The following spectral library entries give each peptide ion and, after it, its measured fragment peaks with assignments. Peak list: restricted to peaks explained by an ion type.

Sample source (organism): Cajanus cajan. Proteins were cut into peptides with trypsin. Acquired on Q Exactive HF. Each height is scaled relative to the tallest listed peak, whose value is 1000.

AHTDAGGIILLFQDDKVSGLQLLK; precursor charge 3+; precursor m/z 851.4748
130.086[90] <y1-NH3>
147.113[170] <y1>
181.109[222] <a2>
209.103[1000] <b2>
227.175[90] <int. II>
260.196[83] <y2>
276.134[69] <int. FQ>
310.152[79] <b3>
373.282[72] <y3>
610.259[169] <b7>
671.443[64] <y6>
705.329[76] <b8-H2O>
723.340[251] <b8>
758.478[343] <y7>
818.414[102] <b9-H2O>
836.424[340] <b9>
857.549[78] <y8>
949.507[333] <b10>
1062.588[78] <b11>
1100.658[69] <y10>
1215.693[287] <y11>
1343.757[176] <y12>
1490.815[237] <y13>
1491.823[239] <y13 M+1>
1603.896[176] <y14>
Match confidence: confident

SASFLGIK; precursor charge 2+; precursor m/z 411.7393
130.086[183] <y1-NH3>
131.082[1000] <a2>
143.118[104] <int. LG-CO>
147.113[251] <y1>
159.076[311] <b2>
171.113[33] <int. LG>
207.113[283] <int. SF-CO>
228.098[23] <b3-H2O>
233.165[73] <int. FL-CO>
235.108[223] <int. SF>
260.197[109] <y2>
261.159[30] <int. FL>
317.218[392] <y3>
318.181[104] <int. FLG>
330.181[35] <int. SFL-H2O>
348.191[67] <int. SFL>
405.213[274] <int. SFLG>
430.302[361] <y4>
577.372[160] <y5>
646.394[24] <y6-H2O>
664.402[709] <y6>
735.439[101] <y7>
Match confidence: confident